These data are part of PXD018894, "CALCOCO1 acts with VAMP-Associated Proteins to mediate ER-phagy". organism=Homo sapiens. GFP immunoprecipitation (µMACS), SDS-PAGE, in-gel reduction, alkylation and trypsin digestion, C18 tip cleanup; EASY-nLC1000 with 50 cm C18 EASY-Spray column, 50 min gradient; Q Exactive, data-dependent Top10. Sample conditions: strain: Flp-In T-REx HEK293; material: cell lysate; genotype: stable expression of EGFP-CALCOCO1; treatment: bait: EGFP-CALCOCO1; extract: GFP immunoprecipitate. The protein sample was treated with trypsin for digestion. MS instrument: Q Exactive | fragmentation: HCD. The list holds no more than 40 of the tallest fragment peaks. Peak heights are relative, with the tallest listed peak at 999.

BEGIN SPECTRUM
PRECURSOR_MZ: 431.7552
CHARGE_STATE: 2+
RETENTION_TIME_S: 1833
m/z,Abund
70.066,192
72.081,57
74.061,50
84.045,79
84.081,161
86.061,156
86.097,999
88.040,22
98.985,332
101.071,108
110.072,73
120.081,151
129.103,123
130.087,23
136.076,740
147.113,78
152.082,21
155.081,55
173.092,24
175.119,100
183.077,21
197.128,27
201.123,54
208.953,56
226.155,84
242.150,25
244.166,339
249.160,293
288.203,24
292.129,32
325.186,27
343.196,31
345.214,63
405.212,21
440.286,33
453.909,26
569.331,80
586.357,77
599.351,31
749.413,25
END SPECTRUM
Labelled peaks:
imm(P)	70.066
imm(T)	74.061
imm(Q-NH3)	84.045
imm(K-NH3)	84.081
imm(L/I)	86.097
imm(Q)	101.071
y(1)-H2O	129.103
y(1)-NH3	130.087
imm(Y)	136.076
y(1)	147.113
y(2)-H2O	226.155
internal QL	242.150
y(2)	244.166
a(2)	249.160
internal YQ	292.129
internal QLT-H2O	325.186
internal QLT	343.196
y(3)	345.214
b(3)	405.212
y(4)-H2O	440.286
y(5)-NH3	569.331
y(5)	586.357
y(6)	749.413
Call: LYQLTPK
Est. probability: 99%
Chemical formula: C41H67N9O11
Bonds covered: 6 of 6
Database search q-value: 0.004
Taxon: Homo sapiens
Observed mass: 861.496 Da